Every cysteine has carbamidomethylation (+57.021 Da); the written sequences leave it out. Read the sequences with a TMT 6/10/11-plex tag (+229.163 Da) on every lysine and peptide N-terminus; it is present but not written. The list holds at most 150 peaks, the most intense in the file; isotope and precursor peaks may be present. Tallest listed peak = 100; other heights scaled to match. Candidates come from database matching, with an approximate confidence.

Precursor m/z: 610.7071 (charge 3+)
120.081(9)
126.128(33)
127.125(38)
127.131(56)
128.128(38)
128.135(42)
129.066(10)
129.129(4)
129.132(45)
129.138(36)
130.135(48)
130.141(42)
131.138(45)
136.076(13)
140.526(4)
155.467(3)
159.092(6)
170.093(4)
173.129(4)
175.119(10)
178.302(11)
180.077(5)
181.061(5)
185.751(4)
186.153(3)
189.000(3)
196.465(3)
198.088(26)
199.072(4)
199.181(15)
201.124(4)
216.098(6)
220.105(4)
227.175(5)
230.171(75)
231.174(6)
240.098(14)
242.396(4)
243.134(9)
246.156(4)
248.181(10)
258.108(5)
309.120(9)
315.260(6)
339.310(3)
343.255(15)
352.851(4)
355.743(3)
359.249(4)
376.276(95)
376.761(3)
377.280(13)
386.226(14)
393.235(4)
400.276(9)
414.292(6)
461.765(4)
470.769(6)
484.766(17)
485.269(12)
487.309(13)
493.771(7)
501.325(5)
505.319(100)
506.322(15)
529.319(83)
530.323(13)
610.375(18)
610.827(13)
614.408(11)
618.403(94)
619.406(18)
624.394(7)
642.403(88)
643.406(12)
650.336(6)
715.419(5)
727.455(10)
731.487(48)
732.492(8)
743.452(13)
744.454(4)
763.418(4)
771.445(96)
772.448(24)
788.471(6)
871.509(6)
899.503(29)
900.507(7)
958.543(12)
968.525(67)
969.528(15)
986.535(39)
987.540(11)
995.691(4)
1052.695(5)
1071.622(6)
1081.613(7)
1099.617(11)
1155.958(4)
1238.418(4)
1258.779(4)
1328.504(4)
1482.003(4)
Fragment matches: 126.128 (reporter) | 127.125 (reporter) | 127.131 (reporter) | 128.128 (reporter) | 128.135 (reporter) | 129.129 (reporter) | 129.132 (reporter) | 129.138 (reporter) | 130.135 (reporter) | 130.141 (reporter) | 131.138 (reporter) | 173.129 (internal SL-CO) | 198.088 (internal QS-H2O) | 199.181 (internal LL-CO) | 201.124 (internal SL) | 216.098 (internal QS) | 227.175 (internal LL) | 230.171 (intact tag) | 231.174 (intact tag 13C) | 240.098 (internal EQ-H2O) | 243.134 (internal EL) | 258.108 (internal EQ) | 315.260 (a1) | 343.255 (b1) | 359.249 (y1-NH3) | 376.276 (y1) | 377.280 (y1 13C) | 400.276 (b2) | 487.309 (y2-H2O) | 501.325 (a3) | 505.319 (y2) | 506.322 (y2 13C) | 529.319 (b3) | 530.323 (b3 13C) | 614.408 (a4) | 618.403 (y3) | 619.406 (y3 13C) | 624.394 (b4-H2O) | 642.403 (b4) | 643.406 (b4 13C) | 731.487 (y4) | 732.492 (y4 13C) | 743.452 (a5) | 744.454 (a5 13C) | 771.445 (b5) | 772.448 (b5 13C) | 871.509 (a6) | 899.503 (b6) | 900.507 (b6 13C) | 958.543 (a7) | 968.525 (b7-H2O) | 969.528 (b7-H2O 13C) | 986.535 (b7) | 987.540 (b7 13C) | 1071.622 (a8) | 1081.613 (b8-H2O) | 1099.617 (b8)
Best match: IGELEQSLLLEK
Confidence: 99%
Mods: only the fixed ones | Bonds covered: 11 of 11 | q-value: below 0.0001 | Observed mass: 1829.099 Da

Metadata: Material from Mus musculus was analysed. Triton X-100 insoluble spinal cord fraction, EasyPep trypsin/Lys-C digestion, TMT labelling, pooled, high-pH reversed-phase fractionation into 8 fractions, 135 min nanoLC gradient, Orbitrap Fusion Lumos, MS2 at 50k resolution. Sample details: material: spinal cord, Triton X-100 insoluble fraction; extract: 0.5% Triton X-100 insoluble fraction. Protease used: trypsin. Tandem mass spectra were obtained on Orbitrap Fusion Lumos.